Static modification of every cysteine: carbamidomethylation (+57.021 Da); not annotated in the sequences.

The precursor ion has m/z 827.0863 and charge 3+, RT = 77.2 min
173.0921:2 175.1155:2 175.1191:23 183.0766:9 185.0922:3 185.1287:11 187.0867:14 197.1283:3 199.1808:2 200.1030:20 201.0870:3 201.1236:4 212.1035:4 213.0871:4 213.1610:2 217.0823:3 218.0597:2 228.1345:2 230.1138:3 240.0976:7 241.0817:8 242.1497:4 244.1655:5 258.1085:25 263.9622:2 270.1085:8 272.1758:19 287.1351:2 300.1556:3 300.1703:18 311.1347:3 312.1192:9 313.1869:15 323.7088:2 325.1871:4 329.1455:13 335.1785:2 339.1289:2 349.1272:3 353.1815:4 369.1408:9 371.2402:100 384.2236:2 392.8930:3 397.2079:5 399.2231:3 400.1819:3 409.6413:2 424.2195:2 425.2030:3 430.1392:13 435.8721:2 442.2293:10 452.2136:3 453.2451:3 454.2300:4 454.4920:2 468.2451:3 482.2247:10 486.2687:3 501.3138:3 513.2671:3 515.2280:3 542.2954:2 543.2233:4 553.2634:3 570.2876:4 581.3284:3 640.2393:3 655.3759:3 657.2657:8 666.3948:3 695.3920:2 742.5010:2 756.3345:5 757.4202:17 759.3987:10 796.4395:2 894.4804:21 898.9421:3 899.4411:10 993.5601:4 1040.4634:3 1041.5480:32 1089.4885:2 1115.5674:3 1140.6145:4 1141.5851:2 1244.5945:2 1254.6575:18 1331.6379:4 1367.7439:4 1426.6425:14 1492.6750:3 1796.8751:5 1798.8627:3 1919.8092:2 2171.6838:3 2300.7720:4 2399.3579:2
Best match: LAQEAGIPDGCINVFHGTIDPVR (99%)
Modified residues: only the fixed ones | Precursor mass error: +1.8 ppm | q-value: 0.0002
Identified fragments: y1 175.1191, y3 371.2402, y4 486.2687, y7 757.4202, y8 894.4804, y9 1041.5480, y10 1140.6145, y11 1254.6575, y12 1367.7439, y16 1796.8751, y16 2+ 898.9421, b2 185.1287, b3 313.1869, b4 442.2293, b5 513.2671, b6 570.2876, b4-H2O 424.2195, b4-NH3 425.2030, b6-NH3 553.2634, a6 542.2954, int(EA-CO) 173.0921, int(EA-H2O) 183.0766, int(PD-CO) 185.0922, int(PV) 197.1283, int(AQ) 200.1030, int(EA) 201.0870, int(PD) 213.0871, int(GC) 218.0597, int(IN) 228.1345, int(QE-CO) 230.1138, int(QE-H2O) 240.0976, int(AGI) 242.1497, int(QE) 258.1085, int(PDG) 270.1085, int(AQE-H2O) 311.1347, int(AQE) 329.1455, int(AQEA) 400.1819, int(PDGC) 430.1392, int(PDGCI) 543.2233, int(PDGCIN) 657.2657

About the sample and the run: The proteins underwent trypsin digestion. Analysis was carried out on Q Exactive.